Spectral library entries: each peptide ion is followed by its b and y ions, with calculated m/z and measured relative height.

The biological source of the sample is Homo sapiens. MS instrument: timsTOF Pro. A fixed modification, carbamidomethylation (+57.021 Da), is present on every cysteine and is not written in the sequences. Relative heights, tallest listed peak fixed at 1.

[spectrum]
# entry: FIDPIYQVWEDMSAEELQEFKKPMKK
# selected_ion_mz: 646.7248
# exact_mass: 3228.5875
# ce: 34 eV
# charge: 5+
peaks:
1) 406.25	0.47 (y3)
2) 473.24	0.35 (b4)
3) 582.33	0.94 (y9^2)
4) 586.32	0.45 (b5)
5) 631.40	0.20 (y5)
6) 749.39	0.76 (b6)
7) 759.49	0.50 (y6)
8) 803.44	0.65 (y13^2)
9) 846.95	0.24 (y14^2)
10) 877.45	0.19 (b7)
11) 906.56	0.47 (y7)
12) 969.99	1.00 (y16^2)
13) 1034.51	0.79 (y17^2)
14) 1035.60	0.18 (y8)

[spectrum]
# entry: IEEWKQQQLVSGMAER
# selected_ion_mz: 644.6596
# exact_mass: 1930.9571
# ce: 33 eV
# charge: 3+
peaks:
1) 243.13	0.60 (b2)
2) 372.18	0.25 (b3)
3) 506.24	0.46 (y4)
4) 563.26	0.99 (y5)
5) 650.29	0.24 (y6)
6) 686.35	0.06 (b5)
7) 687.86	0.66 (y12^2)
8) 749.36	0.42 (y7)
9) 845.42	0.58 (y14^2)
10) 862.45	1.00 (y8)
11) 909.94	0.72 (y15^2)
12) 942.47	0.16 (b7)
13) 990.50	0.36 (y9)
14) 1118.56	0.43 (y10)
15) 1374.72	0.42 (y12)

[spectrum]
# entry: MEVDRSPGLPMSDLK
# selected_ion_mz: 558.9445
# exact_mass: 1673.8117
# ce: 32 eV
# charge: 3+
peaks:
1) 260.20	0.29 (y2)
2) 345.68	0.20 (y6^2)
3) 462.26	0.18 (y4)
4) 593.30	0.29 (y5)
5) 600.82	0.37 (y11^2)
6) 658.34	0.48 (y12^2)
7) 690.35	1.00 (y6)
8) 707.87	0.45 (y13^2)
9) 718.32	0.24 (b6)
10) 772.39	0.28 (y14^2)
11) 803.43	0.24 (y7)
12) 872.39	0.29 (b8)
13) 957.51	0.18 (y9)
14) 985.48	0.38 (b9)

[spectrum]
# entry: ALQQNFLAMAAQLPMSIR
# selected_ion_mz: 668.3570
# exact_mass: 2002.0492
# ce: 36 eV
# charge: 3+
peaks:
1) 253.64	0.02 (y4^2)
2) 288.20	0.17 (y2)
3) 302.17	0.24 (y5^2)
4) 313.19	0.16 (b3)
5) 375.24	0.12 (y3)
6) 458.26	0.09 (y8^2)
7) 506.28	0.17 (y4)
8) 555.29	0.12 (b5)
9) 603.33	1.00 (y5)
10) 702.36	0.26 (b6)
11) 716.41	0.16 (y6)
12) 815.44	0.12 (b7)
13) 844.47	0.15 (y7)
14) 886.48	0.36 (b8)
15) 915.51	0.16 (y8)
16) 986.55	0.08 (y9)
17) 1017.52	0.09 (b9)
18) 1117.59	0.13 (y10)
19) 1188.62	0.10 (y11)
20) 1301.71	0.18 (y12)

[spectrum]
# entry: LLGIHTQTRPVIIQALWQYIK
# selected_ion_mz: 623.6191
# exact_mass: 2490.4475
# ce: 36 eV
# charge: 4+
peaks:
1) 423.26	0.39 (y3)
2) 551.32	0.68 (y4)
3) 608.86	1.00 (b11^2)
4) 665.40	0.83 (b12^2)
5) 721.95	0.86 (b13^2)
6) 737.40	0.77 (y5)
7) 850.48	0.64 (y6)
8) 979.56	0.77 (y16^2)
9) 1216.72	0.26 (b11)

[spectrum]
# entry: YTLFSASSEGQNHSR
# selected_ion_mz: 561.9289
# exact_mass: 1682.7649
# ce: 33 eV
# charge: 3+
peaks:
1) 265.12	0.84 (b2)
2) 457.71	1.00 (y8^2)
3) 513.25	0.56 (y4)
4) 536.74	0.54 (y10^2)
5) 580.26	0.72 (y11^2)
6) 641.31	0.71 (y5)
7) 698.33	0.76 (y6)
8) 827.38	0.79 (y7)
9) 914.41	0.98 (y8)
10) 1001.44	0.40 (y9)
11) 1072.48	0.45 (y10)
12) 1159.51	0.37 (y11)

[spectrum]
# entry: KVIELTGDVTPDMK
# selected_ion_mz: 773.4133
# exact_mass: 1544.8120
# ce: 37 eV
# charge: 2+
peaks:
1) 470.30	0.56 (b4)
2) 591.28	0.68 (y5)
3) 690.35	0.34 (y6)
4) 862.40	0.75 (y8)
5) 963.45	1.00 (y9)
6) 1205.57	0.84 (y11)

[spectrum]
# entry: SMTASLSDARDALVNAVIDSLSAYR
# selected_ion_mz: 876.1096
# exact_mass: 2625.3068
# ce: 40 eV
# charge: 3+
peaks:
1) 320.13	0.24 (b3)
2) 391.16	0.79 (b4)
3) 409.22	0.59 (y3)
4) 496.25	0.53 (y4)
5) 568.26	0.72 (b11^2)
6) 591.28	0.39 (b6)
7) 609.34	0.64 (y5)
8) 660.32	0.95 (b13^2)
9) 696.37	0.85 (y6)
10) 766.87	0.60 (b15^2)
11) 802.39	0.61 (b16^2)
12) 811.39	1.00 (y7)
13) 924.48	0.50 (y8)
14) 1018.52	0.91 (y19^2)
15) 1023.55	0.30 (y9)
16) 1094.58	0.22 (y10)
17) 1109.55	0.48 (b22^2)
18) 1118.58	0.63 (y21^2)
19) 1154.10	0.41 (y22^2)
20) 1204.62	0.37 (y23^2)
21) 1206.54	0.48 (b12)
22) 1208.63	0.43 (y11)
23) 1319.63	0.33 (b13)

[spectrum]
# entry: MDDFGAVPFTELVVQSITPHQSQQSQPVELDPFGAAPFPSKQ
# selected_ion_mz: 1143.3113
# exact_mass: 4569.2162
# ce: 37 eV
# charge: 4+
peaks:
1) 275.17	0.69 (y2)
2) 459.26	0.43 (y4)
3) 573.80	1.00 (y11^2)
4) 606.32	0.40 (y5)
5) 637.23	0.41 (b6)
6) 687.86	0.78 (y13^2)
7) 703.38	0.73 (y6)
8) 736.30	0.41 (b7)
9) 774.41	0.45 (y7)
10) 845.45	0.65 (y8)
11) 850.44	0.82 (y16^2)
12) 902.47	0.60 (y9)
13) 980.42	0.18 (b9)
14) 1049.54	0.76 (y10)
15) 1146.59	0.45 (y11)
16) 1374.71	0.40 (y13)
17) 1436.18	0.23 (b26^2)

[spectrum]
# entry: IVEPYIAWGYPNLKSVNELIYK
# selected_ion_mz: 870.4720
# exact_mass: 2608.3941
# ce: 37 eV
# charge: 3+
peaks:
1) 310.18	0.60 (y2)
2) 342.20	0.51 (b3)
3) 536.34	0.41 (y4)
4) 547.32	0.38 (y9^2)
5) 602.32	0.49 (b5)
6) 709.41	0.62 (y12^2)
7) 715.40	0.28 (b6)
8) 786.44	0.47 (b7)
9) 790.94	0.58 (y13^2)
10) 819.45	0.50 (y14^2)
11) 878.50	0.13 (y7)
12) 912.49	1.00 (y15^2)
13) 948.01	0.58 (y16^2)
14) 972.52	0.06 (b8)
15) 1004.55	0.40 (y17^2)
16) 1134.61	0.58 (y19^2)
17) 1199.13	0.61 (y20^2)

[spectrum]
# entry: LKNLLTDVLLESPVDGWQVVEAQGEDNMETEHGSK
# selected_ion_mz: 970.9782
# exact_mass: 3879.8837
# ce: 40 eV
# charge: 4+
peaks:
1) 469.31	0.83 (b4)
2) 505.82	1.00 (b9^2)
3) 557.27	0.57 (y5)
4) 582.40	0.26 (b5)
5) 626.88	0.71 (b11^2)
6) 670.40	0.93 (b12^2)
7) 897.54	0.59 (b8)
8) 994.44	0.38 (y18^2)
9) 1010.62	0.35 (b9)
10) 1011.55	0.59 (b18^2)
11) 1271.56	0.83 (y23^2)
12) 1315.08	0.86 (y24^2)
13) 1339.78	0.35 (b12)